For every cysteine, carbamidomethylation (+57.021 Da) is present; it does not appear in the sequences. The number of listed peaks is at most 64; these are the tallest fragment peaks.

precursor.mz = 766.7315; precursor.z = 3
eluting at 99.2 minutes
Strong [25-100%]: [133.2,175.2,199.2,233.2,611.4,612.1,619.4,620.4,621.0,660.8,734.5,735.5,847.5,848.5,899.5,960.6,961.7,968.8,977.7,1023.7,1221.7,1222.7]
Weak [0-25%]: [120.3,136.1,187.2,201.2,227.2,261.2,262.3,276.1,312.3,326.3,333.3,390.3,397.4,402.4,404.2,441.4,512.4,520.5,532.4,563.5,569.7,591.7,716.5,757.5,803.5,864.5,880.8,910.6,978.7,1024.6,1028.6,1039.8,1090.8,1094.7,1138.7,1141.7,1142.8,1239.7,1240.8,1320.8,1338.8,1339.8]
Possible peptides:
1. DCIAVHTLLDTVLLDSQAASR 99%
Modifications: only the fixed ones; Mass error: +1.8 ppm; Intensity explained: 51%; Observed mass: 2297.173 Da; Residues the ladder does not order: D1-C2, I3-L8
Peak identities:
- 175.2: y1
- 262.3: y2
- 276.1: b2
- 333.3: y3
- 404.2: y4
- 512.4: b9++
- 532.4: y5
- 611.4: b11-H2O++
- 619.4: y6
- 734.5: y7
- 735.5: y7 M+1
- 847.5: y8
- 848.5: y8 M+1
- 910.6: b8
- 960.6: y9
- 961.7: y9 M+1
- 1023.7: b9
- 1024.6: b9 M+1
- 1138.7: b10
- 1142.8: y11-H2O
- 1221.7: b11-H2O
- 1222.7: b11-H2O M+1
- 1239.7: b11
- 1240.8: b11 M+1
- 1320.8: b12-H2O
- 1338.8: b12
- 1339.8: b12 M+1

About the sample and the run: Sampled organism(s): Arabidopsis thaliana. Sample conditions: material: seedlings; time: 10 days old. Enzyme: trypsin. Instrument: Orbitrap Fusion. Fragment tolerance: 0.5 m/z.